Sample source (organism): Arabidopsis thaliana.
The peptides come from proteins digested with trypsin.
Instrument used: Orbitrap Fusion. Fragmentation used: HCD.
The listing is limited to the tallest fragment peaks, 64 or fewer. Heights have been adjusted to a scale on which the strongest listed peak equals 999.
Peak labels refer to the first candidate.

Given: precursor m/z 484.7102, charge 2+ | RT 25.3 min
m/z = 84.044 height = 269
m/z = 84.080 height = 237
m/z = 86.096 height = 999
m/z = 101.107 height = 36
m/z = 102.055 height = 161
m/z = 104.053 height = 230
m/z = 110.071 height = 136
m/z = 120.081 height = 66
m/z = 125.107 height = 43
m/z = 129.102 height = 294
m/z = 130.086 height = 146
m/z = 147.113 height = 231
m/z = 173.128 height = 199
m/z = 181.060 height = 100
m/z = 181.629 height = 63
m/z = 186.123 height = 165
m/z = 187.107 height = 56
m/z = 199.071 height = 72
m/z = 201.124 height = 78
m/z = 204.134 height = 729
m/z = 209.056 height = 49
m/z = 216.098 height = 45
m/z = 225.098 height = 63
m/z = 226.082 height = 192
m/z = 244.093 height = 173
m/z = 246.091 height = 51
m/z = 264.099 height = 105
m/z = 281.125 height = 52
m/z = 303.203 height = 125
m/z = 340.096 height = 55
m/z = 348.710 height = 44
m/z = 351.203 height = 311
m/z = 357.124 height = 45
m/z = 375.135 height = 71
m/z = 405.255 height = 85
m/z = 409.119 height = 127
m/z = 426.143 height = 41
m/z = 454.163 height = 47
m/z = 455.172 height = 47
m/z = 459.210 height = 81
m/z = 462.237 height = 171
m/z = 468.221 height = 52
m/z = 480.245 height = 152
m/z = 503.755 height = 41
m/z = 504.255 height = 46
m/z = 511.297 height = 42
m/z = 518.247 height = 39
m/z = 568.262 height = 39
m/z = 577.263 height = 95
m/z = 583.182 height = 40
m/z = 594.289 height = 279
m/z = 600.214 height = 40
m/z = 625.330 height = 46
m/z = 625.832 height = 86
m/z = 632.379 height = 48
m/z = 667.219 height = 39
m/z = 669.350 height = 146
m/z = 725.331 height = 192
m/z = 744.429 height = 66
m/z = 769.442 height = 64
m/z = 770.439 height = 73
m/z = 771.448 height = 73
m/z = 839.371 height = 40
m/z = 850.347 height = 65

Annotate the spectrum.
147.11 (y1 +K) | 204.13 (y2 +G) | 351.20 (y3 +F) | 480.25 (y4 +E) | 594.29 (y5 +N) | 725.33 (y6 +M) | 839.37 (y7 +N) | 244.09 (b2 +EN) | 375.14 (b3 +M) | 129.10 (y1-H2O) | 130.09 (y1-NH3) | 186.12 (y2-H2O) | 187.11 (y2-NH3) | 462.24 (y4-H2O) | 577.26 (y5-NH3) | 226.08 (b2-H2O) | 357.12 (b3-H2O) | 600.21 (b5-H2O) | 102.06 (a1) | 216.10 (a2) | 246.09 (internal NM) | 84.04 (E-H2O immonium) | 84.08 (K-NH3 immonium) | 101.11 (K immonium) | 104.05 (M immonium) | 120.08 (F immonium)

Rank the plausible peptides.
ENMNEFGK (high, 99%)

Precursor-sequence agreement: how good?
The theoretical value, m/z 484.7107, yields a relative error of -1.1 ppm.

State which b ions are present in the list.
b2 and b3.

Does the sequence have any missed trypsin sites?
None were missed.

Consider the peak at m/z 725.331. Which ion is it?
Peak at m/z 725.331, assigned y6: the last 6 residues (MNEFGK), charge 1+.